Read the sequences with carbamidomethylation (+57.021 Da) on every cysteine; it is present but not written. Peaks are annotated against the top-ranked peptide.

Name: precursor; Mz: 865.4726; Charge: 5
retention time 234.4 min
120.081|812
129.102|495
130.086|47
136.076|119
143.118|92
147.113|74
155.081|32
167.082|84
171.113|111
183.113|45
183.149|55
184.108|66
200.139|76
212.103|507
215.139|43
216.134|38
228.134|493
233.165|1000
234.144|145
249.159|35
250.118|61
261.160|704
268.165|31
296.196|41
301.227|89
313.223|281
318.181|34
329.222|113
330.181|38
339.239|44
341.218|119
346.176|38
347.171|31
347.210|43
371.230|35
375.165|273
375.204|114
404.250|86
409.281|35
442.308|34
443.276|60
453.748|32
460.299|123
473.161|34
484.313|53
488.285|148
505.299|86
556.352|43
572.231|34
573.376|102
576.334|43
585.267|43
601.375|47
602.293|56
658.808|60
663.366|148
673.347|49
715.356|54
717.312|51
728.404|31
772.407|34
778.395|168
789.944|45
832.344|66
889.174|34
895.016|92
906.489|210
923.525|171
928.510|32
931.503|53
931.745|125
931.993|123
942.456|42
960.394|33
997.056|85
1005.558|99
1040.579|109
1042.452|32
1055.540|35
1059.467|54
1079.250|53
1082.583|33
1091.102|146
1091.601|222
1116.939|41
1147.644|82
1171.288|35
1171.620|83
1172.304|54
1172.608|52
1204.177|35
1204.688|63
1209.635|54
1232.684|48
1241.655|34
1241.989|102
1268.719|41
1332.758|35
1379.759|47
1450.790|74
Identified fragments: 147.11 [y1]; 234.14 [y2]; 404.25 [y4]; 505.30 [y5]; 576.33 [y6]; 663.37 [y7]; 778.40 [y8]; 906.49 [y9]; 453.75 [y9 2+]; 1005.56 [y10]; 1232.68 [y12]; 1379.76 [y13]; 1450.79 [y14]; 789.94 [y15 2+]; 895.02 [y17 2+]; 923.53 [y18 2+]; 997.06 [y19 2+]; 1040.58 [y20 2+]; 1091.10 [y21 2+]; 1147.64 [y22 2+]; 1204.18 [y23 2+]; 1268.72 [y24 2+]; 1332.76 [y25 2+]; 1079.25 [y30 3+]; 1116.94 [y31 3+]; 1171.29 [y32 3+]; 1241.66 [y34 3+]; 261.16 [b2]; 488.29 [b5]; 601.38 [b6]; 129.10 [y1-H2O]; 130.09 [y1-NH3]; 216.13 [y2-H2O]; 329.22 [y3-H2O]; 1082.58 [y21-NH3 2+]; 233.17 [a2]; 573.38 [a6]; 143.12 [int IG-CO]; 155.08 [int GP]; 171.11 [int IG]; 184.11 [int PN-CO]; 200.14 [int KA]; 212.10 [int PN]; 215.14 [int LT]; 228.13 [int LN]; 268.17 [int GLP]; 313.22 [int LKA]; 318.18 [int FIG]; 339.24 [int PLK]; 341.22 [int IGGL]; 347.21 [int KAF]; 371.23 [int KEL]; 375.17 [int PNY]; 375.20 [int FNL]; 473.16 [int NDDQ]; 484.31 [int KELL]; 602.29 [int PNYLN]; 120.08 [Imm-F]; 136.08 [Imm-Y]; 1091.60 [y21 2+ isotope]; 1171.62 [y32 3+ isotope]; 1204.69 [y23 2+ isotope]; 1241.99 [y34 3+ isotope]
Leading candidate: LFIGGLPNYLNDDQVKELLTSFGPLKAFNLVKDSATGLSK
Certainty: 99%
Not ruled out: none
Calculated monoisotopic mass: 4322.3202 Da
Precursor mass error: +1.5 ppm
Protein match: Splicing factor U2AF 65 kDa subunit (U2AF2, P26368)
Position in protein: 261-300
Measured neutral mass: 4322.327 Da
Order taken from the database: L1-F2, I3-G5, P7-N8, N11-V15, P24-L25, N29-L30, G37-L38

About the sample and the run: Derived from Homo sapiens. The sample: material: peripheral blood mononuclear cells; treatment: inflammatory stimulation; extract: nuclear proteins; method: Q Exactive LC-MS/MS. Digestion: trypsin. The fragmentation method was HCD.